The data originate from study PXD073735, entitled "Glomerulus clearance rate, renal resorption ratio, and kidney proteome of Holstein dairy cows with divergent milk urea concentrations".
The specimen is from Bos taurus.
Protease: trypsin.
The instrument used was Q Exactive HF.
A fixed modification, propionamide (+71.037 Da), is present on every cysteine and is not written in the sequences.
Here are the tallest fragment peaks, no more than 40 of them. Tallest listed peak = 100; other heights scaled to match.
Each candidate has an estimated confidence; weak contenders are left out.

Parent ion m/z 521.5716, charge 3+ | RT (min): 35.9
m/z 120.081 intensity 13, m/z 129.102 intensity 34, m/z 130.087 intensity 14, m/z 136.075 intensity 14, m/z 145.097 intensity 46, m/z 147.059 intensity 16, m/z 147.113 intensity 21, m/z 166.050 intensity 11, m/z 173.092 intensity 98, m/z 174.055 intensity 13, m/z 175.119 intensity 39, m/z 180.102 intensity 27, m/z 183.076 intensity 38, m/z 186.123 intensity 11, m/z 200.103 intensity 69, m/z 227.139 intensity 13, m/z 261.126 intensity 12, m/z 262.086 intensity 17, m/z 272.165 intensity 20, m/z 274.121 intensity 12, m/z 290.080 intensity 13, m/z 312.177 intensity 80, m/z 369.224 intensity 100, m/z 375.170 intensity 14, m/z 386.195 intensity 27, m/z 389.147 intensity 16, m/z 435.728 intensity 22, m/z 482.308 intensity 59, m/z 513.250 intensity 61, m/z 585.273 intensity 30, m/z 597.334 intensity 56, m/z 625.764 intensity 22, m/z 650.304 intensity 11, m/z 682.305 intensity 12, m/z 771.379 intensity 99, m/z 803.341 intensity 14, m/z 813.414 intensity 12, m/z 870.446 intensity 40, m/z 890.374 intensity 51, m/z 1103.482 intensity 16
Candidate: AQIM(ox)NVSW(diox)SADHR
P(correct): 0.90
Chemical formula: C64H99N21O23S | Monoisotopic mass: 1561.6943 Da | Share of listed intensity explained: 31% | Cleavages seen: 8 of 12 | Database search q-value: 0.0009 | Protein: Lipoamide acyltransferase component of branched-chain alpha-keto acid dehydrogenase complex, mitochondrial (DBT, P11181) | Neutral mass: 1561.693 Da
Annotation: 312.177 -> y2; 200.103 -> b2; 890.374 -> y7; 175.119 -> y1; 183.076 -> b2-NH3; 585.273 -> y5; 625.764 -> y10(2+); 1103.482 -> y9; 803.341 -> y6; 375.170 -> internal IM(ox)N; 682.305 -> y11(2+); 650.304 -> y11-CH4SO(2+)